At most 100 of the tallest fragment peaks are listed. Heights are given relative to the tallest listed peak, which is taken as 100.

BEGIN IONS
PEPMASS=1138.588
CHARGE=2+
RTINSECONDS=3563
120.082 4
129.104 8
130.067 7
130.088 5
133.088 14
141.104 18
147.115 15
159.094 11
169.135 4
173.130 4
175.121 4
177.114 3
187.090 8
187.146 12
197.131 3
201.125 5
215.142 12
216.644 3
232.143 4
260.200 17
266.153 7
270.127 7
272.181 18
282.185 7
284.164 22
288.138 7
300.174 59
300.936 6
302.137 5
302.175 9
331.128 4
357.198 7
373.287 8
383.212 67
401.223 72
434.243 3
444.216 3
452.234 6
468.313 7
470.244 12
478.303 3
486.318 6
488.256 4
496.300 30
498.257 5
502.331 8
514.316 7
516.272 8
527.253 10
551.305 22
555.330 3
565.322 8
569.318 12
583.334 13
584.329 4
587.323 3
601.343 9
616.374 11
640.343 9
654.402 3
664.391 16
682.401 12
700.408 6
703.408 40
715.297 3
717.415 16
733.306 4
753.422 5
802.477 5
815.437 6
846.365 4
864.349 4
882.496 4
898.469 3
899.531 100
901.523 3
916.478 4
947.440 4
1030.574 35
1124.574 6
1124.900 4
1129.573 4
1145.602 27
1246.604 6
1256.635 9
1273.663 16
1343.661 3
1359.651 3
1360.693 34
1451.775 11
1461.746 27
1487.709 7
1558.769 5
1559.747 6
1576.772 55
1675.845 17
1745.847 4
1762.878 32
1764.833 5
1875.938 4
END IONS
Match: LWTISVDTSQDMPVSNEILK (very high)
Calculated mass: 2275.1406 Da | Intensity explained: 75% | Backbone bonds with an ion: 18 of 19 | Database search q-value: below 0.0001 | Protein: Isoleucine--tRNA ligase (ileS, A0AB35FYW9) | Neutral mass: 2275.161 Da
Peak assignments: 129.104 (y1-H2O); 130.088 (y1-NH3); 147.115 (y1); 159.094 (imm(W)); 169.135 (internal PV-CO); 173.130 (internal IS-CO); 187.146 (internal TI-CO); 197.131 (internal PV); 201.125 (internal IS); 215.142 (internal TI); 260.200 (y2); 266.153 (internal PVS-H2O); 270.127 (internal WT-H2O); 272.181 (a2); 284.164 (internal PVS); 288.138 (internal WT); 300.174 (b2); 302.137 (internal SVD); 302.175 (internal TIS); 331.128 (internal SQD); 373.287 (y3); 383.212 (b3-H2O); 401.223 (b3); 444.216 (internal SNEI); 488.256 (internal WTIS); 496.300 (b4-H2O); 502.331 (y4); 527.253 (internal PVSNE); 583.334 (b5-H2O); 601.343 (b5); 616.374 (y5); 640.343 (internal PVSNEI); 682.401 (b6-H2O); 700.408 (b6); 703.408 (y6); 802.477 (y7); 815.437 (b7); 882.496 (y8-NH3); 899.531 (y8); 1030.574 (y9); 1145.602 (y10); 1246.604 (b11); 1256.635 (y11-NH3); 1273.663 (y11); 1343.661 (y12-NH3); 1359.651 (b12-H2O); 1360.693 (y12); 1461.746 (y13); 1558.769 (y14-H2O); 1559.747 (y14-NH3); 1576.772 (y14); 1675.845 (y15); 1745.847 (y16-NH3); 1762.878 (y16)

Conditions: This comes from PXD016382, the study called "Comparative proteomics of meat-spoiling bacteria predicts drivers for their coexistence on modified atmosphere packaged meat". Conditions of this sample: material: bacterial cells; medium: meat simulation medium; time: exponential growth phase. Enzymatic digestion was performed using trypsin. Mass spectrometer: Q Exactive HF-X. Fragmentation method: HCD.